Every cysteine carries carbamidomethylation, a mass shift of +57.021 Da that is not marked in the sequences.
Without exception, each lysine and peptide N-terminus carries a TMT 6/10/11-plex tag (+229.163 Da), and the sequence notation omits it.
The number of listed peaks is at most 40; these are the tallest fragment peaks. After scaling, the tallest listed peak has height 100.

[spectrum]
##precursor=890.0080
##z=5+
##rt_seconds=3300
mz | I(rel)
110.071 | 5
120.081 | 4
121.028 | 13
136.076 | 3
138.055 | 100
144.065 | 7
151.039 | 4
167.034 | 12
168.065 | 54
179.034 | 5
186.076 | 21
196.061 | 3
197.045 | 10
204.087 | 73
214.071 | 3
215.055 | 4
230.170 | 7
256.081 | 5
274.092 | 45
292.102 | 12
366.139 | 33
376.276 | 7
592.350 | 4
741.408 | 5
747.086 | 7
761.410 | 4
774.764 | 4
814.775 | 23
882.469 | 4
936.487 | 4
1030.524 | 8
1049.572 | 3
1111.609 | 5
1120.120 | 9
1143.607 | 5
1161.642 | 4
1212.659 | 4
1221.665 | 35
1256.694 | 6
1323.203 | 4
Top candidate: DLQSLEDILHQVEN[+2204.7724]K isolated at M+2
Confidence: 0.90
Modifications: an N-glycan of composition HexNAc4Hex5NeuAc2 on N14 | Calculated mass: 4442.9986 Da | Matched intensity: 82% | Bond coverage: 5 of 14 | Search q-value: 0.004 | From protein: Fibrinogen gamma chain (FGG, P02679) | Organism: Homo sapiens
Assignments:
  110.071 immonium H
  138.055 oxonium HexNAc fragment
  144.065 oxonium HexNAc fragment
  168.065 oxonium HexNAc-2H2O
  186.076 oxonium HexNAc-H2O
  204.087 oxonium HexNAc
  230.170 cleaved tag
  274.092 oxonium NeuAc-H2O
  292.102 oxonium NeuAc
  366.139 oxonium HexHexNAc
  376.276 y1
  747.086 Y0+++
  761.410 b11++
  814.775 Y1+++
  936.487 Y3+++
  1030.524 b7
  1120.120 Y0++
  1143.607 b8
  1221.665 Y1++
  1256.694 b9
  1323.203 Y2++

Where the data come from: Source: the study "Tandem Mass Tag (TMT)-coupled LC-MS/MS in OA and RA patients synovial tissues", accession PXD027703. The sample was taken from Homo sapiens. Conditions of this sample: run type: fraction series; material: synovial tissue; mixed groups: rheumatoid arthritis pools and osteoarthritis pools; extract: high pH reversed-phase peptide fraction. Proteins were proteolysed with trypsin. Precursors were fragmented using HCD; instrument: Q Exactive.